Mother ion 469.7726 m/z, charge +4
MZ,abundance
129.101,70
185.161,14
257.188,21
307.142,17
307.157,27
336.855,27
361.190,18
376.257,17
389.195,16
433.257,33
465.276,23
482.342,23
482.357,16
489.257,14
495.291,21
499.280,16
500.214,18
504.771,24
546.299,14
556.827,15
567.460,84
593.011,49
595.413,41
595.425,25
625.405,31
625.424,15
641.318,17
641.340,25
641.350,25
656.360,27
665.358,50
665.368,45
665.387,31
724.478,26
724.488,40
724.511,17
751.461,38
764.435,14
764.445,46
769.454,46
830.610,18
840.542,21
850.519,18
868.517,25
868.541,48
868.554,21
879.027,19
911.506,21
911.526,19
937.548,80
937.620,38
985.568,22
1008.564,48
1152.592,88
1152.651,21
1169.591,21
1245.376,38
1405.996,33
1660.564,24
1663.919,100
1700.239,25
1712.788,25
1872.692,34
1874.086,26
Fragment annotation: y3 +KKT = 376.257 | y6 +SCV = 665.368 | y7 +V = 764.435 | y8 +F = 911.506 | y9 +P = 1008.564 | y9++ = 504.771 | y9+++ = 336.855 | y11 +SG = 1152.592 | y12++ +E = 641.340 | y15 +RIL = 1663.919 | y16+++ +L = 593.011 | b4 = 482.342 | b5 +L = 595.425 | b6 +E = 724.478 | b8 +SG = 868.517 | b10++ +PF = 556.827 | b16++ = 879.027 | b8-H2O = 850.519 | b12-NH3++ = 641.350 | a2 = 185.161 | a8 = 840.542 | p-H2O++++ = 465.276
Peptide call: VLRILESGPFVSCVKKT
P(correct): 0.99
Chemical formula: C85H146N22O23S
Theoretical neutral mass: 1875.0652 Da
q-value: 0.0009
Protein match: Serotransferrin (TF, Q29443)
Position in protein: 45-61
Organism: Bos taurus
Observed mass: 1875.061 Da

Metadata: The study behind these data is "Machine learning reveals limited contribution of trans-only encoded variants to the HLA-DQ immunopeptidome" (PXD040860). organism=Homo sapiens. Sample details: run type: fraction series; strain: IHW09013; material: HLA-homozygous B lymphoblastoid cells; medium: RPMI with 15% fetal bovine serum and sodium pyruvate; extract: HLA-DQ-bound peptides (SPVL3 antibody affinity eluate); fraction: RP-HPLC fraction 26. The spectra come from peptides that were not subjected to protease digestion. MS/MS acquired on TripleTOF 5600.